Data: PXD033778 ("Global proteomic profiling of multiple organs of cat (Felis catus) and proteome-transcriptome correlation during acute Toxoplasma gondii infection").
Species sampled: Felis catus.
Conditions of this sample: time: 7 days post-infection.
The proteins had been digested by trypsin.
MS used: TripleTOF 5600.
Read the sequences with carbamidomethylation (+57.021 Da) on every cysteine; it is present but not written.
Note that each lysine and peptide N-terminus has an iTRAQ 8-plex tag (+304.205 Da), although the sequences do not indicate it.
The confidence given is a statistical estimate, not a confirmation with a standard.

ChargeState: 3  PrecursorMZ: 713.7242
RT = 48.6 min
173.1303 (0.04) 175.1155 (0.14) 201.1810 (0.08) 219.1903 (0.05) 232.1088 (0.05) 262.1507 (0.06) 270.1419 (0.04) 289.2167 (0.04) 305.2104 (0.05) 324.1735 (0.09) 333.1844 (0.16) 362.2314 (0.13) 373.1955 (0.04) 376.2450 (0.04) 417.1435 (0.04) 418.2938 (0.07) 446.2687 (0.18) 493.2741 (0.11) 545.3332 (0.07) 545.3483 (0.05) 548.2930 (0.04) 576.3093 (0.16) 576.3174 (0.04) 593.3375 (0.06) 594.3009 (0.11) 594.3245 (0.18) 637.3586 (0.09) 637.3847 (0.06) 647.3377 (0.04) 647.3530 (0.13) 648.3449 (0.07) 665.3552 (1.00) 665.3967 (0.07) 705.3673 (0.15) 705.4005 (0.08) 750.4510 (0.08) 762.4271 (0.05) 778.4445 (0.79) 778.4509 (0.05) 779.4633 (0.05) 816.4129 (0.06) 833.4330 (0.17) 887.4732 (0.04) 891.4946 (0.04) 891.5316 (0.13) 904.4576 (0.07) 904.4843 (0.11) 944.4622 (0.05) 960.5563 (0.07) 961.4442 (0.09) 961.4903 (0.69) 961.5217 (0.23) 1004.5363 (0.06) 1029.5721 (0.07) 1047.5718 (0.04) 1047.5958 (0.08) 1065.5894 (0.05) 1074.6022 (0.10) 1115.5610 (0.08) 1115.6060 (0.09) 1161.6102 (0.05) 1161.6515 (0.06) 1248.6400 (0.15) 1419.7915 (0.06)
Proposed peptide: GMTALLSSLGAQCVIASR
Certainty: 0.99
Modified residues: only the fixed ones; Formula: C83[13C]7H159N26[15N]O28S2; Theoretical neutral mass: 2138.1494 Da; Share of listed intensity explained: 66%; Source protein: 2,4-dienoyl-CoA reductase 1 (NADK, A0ABI7YMC4); Precursor neutral mass: 2138.151 Da; Order taken from the database: none
Ions assigned: {"b4": 665.3552, "b5": 778.4445, "y9": 961.4903, "y4": 446.2687, "b3": 594.3245, "y7": 833.4330, "b3-H2O": 576.3093, "y3": 333.1844, "y6": 705.3673, "y12": 1248.6400, "y1": 175.1155, "b1": 362.2314, "b4-H2O": 647.3530, "b6": 891.5316, "b2": 493.2741, "a5": 750.4510, "y8": 904.4576, "y5": 545.3332, "b7-H2O": 960.5563, "y2": 262.1507, "y7-NH3": 816.4129, "y9-NH3": 944.4622, "b8": 1065.5894, "y11": 1161.6102, "tag ion": 305.2104, "b8-H2O": 1047.5718}